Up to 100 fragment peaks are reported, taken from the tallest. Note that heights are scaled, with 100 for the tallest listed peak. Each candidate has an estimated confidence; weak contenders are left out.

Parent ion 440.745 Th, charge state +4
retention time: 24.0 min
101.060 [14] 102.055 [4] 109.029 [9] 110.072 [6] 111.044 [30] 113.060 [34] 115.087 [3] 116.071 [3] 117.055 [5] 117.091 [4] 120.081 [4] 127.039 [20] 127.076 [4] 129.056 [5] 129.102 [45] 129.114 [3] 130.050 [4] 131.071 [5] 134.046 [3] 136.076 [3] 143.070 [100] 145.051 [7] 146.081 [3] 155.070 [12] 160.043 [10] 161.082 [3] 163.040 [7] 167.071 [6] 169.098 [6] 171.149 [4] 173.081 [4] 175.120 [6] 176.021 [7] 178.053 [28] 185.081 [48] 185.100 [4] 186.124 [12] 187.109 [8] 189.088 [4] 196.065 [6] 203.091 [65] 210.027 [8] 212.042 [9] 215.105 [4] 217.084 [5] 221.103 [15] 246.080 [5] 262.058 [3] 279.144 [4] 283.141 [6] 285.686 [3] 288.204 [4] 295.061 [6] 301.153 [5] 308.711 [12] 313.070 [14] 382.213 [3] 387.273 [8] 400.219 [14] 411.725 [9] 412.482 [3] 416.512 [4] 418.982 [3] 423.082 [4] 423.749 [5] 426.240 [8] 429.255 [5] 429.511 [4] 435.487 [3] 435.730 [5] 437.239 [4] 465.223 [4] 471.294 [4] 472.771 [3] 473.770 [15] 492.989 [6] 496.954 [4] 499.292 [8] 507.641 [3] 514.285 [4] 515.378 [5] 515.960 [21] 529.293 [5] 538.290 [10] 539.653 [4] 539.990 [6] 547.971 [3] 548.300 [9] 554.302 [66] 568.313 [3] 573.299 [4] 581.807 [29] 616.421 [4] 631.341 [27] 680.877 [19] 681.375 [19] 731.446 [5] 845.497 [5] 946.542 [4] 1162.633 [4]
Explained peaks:
175.120 y1 +R
288.204 y2 +L
387.273 y3 +V
616.421 y5 +TK
308.711 y5^2+
731.446 y6 +D
845.497 y7 +N
946.542 y8 +T
473.770 y8^2+
538.290 y9^2+ +E
581.807 y10^2+ +S
631.341 y11^2+ +V
680.877 y12^2+ +V
496.954 y13^3+ +K
515.960 y14^3+ +G
554.302 y15^3+ +D
215.105 b2 +VD
400.219 b4 +GK
499.292 b5 +V
529.293 b15^3+
573.299 y10-17^2+
382.213 b4-18
187.109 a2
471.294 a5
301.153 int(DGK)
102.055 Imm-E
129.114 Imm-R
681.375 y12^2+ iso1
Rank 1: VDGKVVSETNDTKVLR
Certainty: 99%
Modified residues: none; Elemental formula: C74H130N22O27; Theoretical neutral mass: 1758.9476 Da; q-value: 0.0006; Precursor neutral mass: 1758.951 Da; Order not fixed by the main ion series: T12-K13

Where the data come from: Source species: Homo sapiens. Human ileum-derived organoids with doxycycline-inducible NEUROG3 were differentiated into enteroendocrine cells to study prohormone processing. CRISPR-Cas9 knockouts of hormone-processing proteases (PCSK1, PCSK2, PCSK1/PCSK2, CPE, CPB1 and others) were compared with parental and wild-type sibling clones by peptidomics of intracellular lysates and stimulated secretomes, in technical triplicates. The sample: genotype: CPE knockout. No protease was added before measurement. Instrument | Orbitrap Exploris 480.